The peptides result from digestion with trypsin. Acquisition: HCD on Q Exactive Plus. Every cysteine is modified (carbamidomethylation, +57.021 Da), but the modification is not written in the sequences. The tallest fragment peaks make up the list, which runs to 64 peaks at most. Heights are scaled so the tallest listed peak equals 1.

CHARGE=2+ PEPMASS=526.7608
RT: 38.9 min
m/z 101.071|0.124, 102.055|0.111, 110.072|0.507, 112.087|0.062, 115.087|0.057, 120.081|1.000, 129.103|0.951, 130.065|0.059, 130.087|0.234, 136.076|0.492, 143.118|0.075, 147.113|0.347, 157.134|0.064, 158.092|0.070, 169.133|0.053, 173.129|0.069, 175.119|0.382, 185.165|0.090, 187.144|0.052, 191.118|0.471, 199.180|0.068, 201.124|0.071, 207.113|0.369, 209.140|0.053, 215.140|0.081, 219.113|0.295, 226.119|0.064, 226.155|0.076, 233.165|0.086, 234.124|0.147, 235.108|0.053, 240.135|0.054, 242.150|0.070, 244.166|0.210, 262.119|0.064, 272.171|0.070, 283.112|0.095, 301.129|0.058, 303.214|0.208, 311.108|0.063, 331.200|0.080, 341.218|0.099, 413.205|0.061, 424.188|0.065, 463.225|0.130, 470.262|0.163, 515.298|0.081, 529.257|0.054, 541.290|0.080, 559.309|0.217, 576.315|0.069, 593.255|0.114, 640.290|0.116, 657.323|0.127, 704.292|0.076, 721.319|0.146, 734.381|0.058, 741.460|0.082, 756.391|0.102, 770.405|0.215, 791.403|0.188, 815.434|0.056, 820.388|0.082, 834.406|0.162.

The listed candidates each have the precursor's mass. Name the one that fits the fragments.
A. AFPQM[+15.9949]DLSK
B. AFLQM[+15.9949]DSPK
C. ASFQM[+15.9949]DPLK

Select B (AFLQM[+15.9949]DSPK). b and y ions matched: 3 for A, 7 for B and 1 for C.

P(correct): 0.99
Annotation: 147.113 y1+; 244.166 y2+; 331.200 y3+; 593.255 y5+; 721.319 y6+; 834.406 y7+; 219.113 b2+; 129.103 y1-H2O+; 130.087 y1-NH3+; 226.155 y2-H2O+; 657.323 y6-CH4SO+; 704.292 y6-NH3+; 770.405 y7-CH4SO+; 191.118 a2+; 101.071 immonium Q; 120.081 immonium F